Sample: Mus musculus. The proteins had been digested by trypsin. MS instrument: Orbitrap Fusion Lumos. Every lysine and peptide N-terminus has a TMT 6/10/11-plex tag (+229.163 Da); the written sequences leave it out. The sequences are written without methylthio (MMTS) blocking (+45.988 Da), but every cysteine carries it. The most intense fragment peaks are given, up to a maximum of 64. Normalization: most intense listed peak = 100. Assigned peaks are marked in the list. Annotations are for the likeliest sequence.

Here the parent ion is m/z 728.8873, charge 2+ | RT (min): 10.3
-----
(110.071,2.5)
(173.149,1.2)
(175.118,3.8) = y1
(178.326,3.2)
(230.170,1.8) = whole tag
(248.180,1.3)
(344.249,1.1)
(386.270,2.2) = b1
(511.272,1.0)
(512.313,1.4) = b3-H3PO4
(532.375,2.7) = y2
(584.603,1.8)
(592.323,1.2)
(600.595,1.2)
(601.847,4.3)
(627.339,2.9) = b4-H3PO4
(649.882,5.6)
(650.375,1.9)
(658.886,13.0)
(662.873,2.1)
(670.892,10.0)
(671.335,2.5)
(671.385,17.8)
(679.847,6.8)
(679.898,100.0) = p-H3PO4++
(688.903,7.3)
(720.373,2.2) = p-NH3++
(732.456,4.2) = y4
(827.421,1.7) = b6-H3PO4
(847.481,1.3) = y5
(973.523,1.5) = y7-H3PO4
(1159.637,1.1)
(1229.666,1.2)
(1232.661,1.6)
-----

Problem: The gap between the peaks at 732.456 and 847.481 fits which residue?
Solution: Peak-to-peak difference 115.025; matches aspartate (D), residue mass 115.027.

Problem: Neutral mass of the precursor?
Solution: With 1.00728 as the proton mass, (m/z − 1.00728) × 2 = 1455.760 Da.

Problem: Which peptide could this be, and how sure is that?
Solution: RGS[Phospho]DAEKR [0.99]

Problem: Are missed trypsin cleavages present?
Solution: 2, namely after R1 and K7.

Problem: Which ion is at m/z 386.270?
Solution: The identity of the m/z 386.270 peak is b1: the first residue (R), charge 1+.